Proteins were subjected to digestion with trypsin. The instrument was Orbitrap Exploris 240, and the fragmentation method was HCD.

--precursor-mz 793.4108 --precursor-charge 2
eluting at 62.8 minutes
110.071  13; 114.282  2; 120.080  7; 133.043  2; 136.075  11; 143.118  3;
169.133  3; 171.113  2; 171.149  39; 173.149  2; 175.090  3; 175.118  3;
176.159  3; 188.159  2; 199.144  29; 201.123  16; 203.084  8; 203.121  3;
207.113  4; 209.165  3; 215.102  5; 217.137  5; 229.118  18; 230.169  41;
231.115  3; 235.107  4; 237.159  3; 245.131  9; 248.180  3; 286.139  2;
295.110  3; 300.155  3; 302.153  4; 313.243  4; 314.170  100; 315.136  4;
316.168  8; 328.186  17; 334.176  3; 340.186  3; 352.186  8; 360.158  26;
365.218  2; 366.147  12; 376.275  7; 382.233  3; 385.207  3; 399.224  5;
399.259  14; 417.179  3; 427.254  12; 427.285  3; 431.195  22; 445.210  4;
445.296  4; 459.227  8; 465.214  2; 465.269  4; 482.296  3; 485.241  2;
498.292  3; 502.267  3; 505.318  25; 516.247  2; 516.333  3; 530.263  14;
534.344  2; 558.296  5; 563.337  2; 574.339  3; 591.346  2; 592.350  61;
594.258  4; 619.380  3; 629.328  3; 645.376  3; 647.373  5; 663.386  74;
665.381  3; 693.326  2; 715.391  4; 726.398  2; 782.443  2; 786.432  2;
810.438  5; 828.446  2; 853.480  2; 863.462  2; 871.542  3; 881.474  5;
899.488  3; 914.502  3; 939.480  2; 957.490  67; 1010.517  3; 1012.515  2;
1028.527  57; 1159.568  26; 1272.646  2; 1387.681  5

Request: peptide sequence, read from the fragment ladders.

Since the precursor at m/z 793.4108 has charge 2+, its neutral mass is 1584.807 Da.

Reading from the C-terminal end, the y series starts at water plus a proton (19.018):
y2 505.318: +486.300 = possibly E + K(+229.16)
y3 592.350: +87.032 = S
y4 663.386: +71.036 = A
y6 957.490: +294.104 = possibly F + M(+15.99), or M + Y
y7 1028.527: +71.037 = A
y8 1159.568: +131.041 = M
y9 1272.646: +113.078 = L/I
y10 1387.681: +115.035 = D
Step from the last y ion to MH+: 198.13 = perhaps V + V

From a start of one proton (1.007), the b ions read from the N-terminal end:
b2 199.144: +198.137 = perhaps V + V
b3 314.170: +115.026 = D
b4 427.254: +113.084 = L/I
b5 558.296: +131.042 = M
b6 629.328: +71.032 = A

From these steps alone: <198.137>DLMA<294.104>AS<486.300>. L stands for leucine or isoleucine, which have the same mass.

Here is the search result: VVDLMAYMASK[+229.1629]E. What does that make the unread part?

The gap of 198.137 is VV, calculated 198.137.
The gap of 294.104 is YM, calculated 294.104.
The gap of 486.300 is K[+229.1629]E, calculated 486.300.
Total: 1584.809 Da calculated, 1584.807 Da from the precursor.

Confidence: firm
Fragment assignments: [(505.318, "y2"), (592.350, "y3"), (663.386, "y4"), (957.490, "y6"), (1028.527, "y7"), (1159.568, "y8"), (1272.646, "y9"), (1387.681, "y10"), (199.144, "b2"), (314.170, "b3"), (427.254, "b4"), (558.296, "b5"), (629.328, "b6"), (574.339, "y3-H2O"), (645.376, "y4-H2O"), (939.480, "y6-H2O"), (1010.517, "y7-H2O"), (171.149, "a2"), (399.259, "a4"), (175.090, "internal MA-CO"), (201.123, "internal DL-CO"), (203.084, "internal MA"), (207.113, "internal AY-CO"), (215.102, "internal VD"), (217.137, "internal LM-CO"), (229.118, "internal DL"), (235.107, "internal AY"), (245.131, "internal LM"), (295.110, "internal YM"), (316.168, "internal LMA"), (328.186, "internal VDL"), (360.158, "internal DLM"), (366.147, "internal MAY"), (427.285, "internal SK[+229.1629]-H2O"), (431.195, "internal DLMA"), (445.296, "internal SK[+229.1629]"), (459.227, "internal VDLM"), (516.333, "internal ASK[+229.1629]"), (647.373, "internal MASK[+229.1629]"), (136.075, "immonium Y"), (230.169, "intact tag")]